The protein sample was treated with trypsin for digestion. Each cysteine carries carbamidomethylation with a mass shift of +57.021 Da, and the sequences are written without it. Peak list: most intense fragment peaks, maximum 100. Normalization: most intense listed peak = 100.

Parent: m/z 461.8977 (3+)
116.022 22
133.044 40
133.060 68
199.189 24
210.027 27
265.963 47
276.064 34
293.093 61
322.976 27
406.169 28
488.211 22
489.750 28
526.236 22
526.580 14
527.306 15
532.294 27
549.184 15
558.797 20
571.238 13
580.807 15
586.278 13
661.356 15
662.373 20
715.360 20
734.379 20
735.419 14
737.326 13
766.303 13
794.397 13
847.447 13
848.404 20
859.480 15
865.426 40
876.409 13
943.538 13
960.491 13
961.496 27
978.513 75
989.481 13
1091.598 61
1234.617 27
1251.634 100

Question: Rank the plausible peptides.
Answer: KKFDNTMILCN (prob. 99%)

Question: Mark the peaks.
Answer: 133.060 y1 +N | 293.093 y2 +C | 406.169 y3 +L | 734.379 b6 | 865.426 b7 +M | 978.513 b8 +I | 489.750 b8 2+ | 1091.598 b9 +L | 1251.634 b10 +C | 276.064 y2-NH3 | 848.404 b7-NH3 | 960.491 b8-H2O | 961.496 b8-NH3 | 1234.617 b10-NH3 | 133.044 imm C(cam)

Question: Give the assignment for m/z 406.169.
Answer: m/z 406.169 is labelled y3, which refers to the last 3 residues (LCN), charge 1+.

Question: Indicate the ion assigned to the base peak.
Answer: You are looking at b10 at m/z 1251.634, which corresponds to the first 10 residues (KKFDNTMILC), charge 1+.

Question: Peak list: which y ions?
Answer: y1, y2 and y3.